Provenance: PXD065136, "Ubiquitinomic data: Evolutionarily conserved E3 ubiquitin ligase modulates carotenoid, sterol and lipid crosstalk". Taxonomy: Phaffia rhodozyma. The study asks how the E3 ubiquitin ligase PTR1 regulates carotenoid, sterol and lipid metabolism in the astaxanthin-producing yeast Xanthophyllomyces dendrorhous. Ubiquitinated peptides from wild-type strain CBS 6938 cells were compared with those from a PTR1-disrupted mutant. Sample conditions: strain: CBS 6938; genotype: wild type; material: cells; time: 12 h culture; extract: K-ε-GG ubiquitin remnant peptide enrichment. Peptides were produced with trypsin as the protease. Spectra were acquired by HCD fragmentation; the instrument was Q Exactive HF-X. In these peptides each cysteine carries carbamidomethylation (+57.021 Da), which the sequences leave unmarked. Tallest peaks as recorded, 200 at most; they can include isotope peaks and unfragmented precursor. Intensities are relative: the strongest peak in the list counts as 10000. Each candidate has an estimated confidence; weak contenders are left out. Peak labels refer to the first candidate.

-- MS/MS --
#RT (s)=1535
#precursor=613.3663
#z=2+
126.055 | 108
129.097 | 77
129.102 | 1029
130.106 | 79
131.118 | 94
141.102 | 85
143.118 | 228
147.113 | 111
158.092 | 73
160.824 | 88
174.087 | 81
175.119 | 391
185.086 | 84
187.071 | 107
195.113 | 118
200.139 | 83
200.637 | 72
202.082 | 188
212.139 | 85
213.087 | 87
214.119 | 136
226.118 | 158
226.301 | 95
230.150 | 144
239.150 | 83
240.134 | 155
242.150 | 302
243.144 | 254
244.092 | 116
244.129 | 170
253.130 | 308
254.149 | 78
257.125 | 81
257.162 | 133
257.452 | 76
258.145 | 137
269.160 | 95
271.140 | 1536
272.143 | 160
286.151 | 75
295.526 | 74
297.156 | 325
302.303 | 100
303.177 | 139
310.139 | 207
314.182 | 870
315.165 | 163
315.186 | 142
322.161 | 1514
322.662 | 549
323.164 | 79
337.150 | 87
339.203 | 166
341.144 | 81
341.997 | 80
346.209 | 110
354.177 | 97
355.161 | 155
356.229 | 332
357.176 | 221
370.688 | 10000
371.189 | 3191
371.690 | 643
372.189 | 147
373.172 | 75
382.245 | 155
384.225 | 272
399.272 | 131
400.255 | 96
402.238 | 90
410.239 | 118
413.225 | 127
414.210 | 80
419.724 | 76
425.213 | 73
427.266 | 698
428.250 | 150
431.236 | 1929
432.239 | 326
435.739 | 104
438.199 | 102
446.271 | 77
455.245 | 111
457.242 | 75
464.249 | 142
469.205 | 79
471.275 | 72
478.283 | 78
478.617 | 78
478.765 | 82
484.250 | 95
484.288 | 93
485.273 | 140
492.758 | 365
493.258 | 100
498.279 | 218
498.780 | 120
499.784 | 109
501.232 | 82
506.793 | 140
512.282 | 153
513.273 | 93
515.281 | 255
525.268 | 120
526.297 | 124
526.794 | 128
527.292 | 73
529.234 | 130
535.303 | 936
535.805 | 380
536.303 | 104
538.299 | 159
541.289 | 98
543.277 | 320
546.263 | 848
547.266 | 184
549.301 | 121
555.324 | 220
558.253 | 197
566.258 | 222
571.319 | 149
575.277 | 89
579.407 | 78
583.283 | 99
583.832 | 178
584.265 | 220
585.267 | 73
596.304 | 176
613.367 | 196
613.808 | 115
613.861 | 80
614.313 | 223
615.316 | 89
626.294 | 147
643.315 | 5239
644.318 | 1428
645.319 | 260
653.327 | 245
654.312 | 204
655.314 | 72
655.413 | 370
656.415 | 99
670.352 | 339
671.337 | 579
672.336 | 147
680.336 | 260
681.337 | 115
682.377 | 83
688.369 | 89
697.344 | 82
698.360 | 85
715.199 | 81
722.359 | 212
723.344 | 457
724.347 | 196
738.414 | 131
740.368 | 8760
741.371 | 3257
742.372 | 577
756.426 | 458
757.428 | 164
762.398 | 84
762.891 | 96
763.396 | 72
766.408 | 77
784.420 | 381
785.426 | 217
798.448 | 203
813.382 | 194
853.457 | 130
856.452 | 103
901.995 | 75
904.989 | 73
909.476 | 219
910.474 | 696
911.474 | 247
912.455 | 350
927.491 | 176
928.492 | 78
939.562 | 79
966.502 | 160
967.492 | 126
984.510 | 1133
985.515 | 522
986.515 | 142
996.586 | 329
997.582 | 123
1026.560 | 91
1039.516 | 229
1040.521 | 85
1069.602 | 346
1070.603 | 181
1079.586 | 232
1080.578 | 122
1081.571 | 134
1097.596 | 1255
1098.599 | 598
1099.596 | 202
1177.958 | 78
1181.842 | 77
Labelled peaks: 129.102 y1-H2O | 655.413 y6 | 996.586 y10 | 384.225 b8++ | 613.367 p++ | 571.319 b6 | 230.150 b2 | 258.145 y2-NH3 | 257.162 y2-H2O | 997.582 y10 13C | 147.113 y1 | 346.209 y3 | 656.415 y6 13C | 269.160 b3-H2O | 212.139 b2-H2O | 130.106 y1-H2O 13C | 939.562 y9
Potential peptides:
1. TKGNAVPVIAQK: very likely, 85%
2. anything else: long shot, 15%
Chemical formula: C54H96N16O16 | Matched intensity: 5% | Bond coverage: 6 of 11 | Source protein: Fatty acid synthase subunit alpha (A0A0F7SEZ3) | Position in protein: 1732-1743 | Protein's organism: Phaffia rhodozyma | Residues whose order the peaks leave open: T1-K2, N4-V6, P7-V8, A10-Q11